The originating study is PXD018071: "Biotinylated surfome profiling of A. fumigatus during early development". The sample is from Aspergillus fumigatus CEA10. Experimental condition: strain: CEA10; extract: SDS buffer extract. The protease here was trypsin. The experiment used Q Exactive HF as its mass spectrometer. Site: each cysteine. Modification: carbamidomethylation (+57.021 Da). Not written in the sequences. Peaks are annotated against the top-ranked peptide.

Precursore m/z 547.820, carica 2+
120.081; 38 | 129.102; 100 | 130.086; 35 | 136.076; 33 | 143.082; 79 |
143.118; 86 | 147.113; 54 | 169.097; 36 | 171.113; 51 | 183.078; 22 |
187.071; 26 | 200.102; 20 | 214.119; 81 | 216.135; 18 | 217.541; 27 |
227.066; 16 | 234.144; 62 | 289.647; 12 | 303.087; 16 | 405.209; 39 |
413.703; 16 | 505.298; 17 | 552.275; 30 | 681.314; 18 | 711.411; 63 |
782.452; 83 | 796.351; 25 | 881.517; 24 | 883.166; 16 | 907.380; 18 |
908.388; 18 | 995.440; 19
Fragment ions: y1-H2O (129.102), y7 (782.452), b3 (214.119), b2 (143.082), y6 (711.411), y1 (147.113), y1-NH3 (130.086), y8 (881.517)
Suggested sequence: AAAVAPRPVDK, 99%
Calculated monoisotopic mass: 1093.6244 Da; Intensity explained: 43%; Bond coverage: 5 of 10; Protein's organism: Aspergillus fumigatus; Stretches of unproven order: P6-D10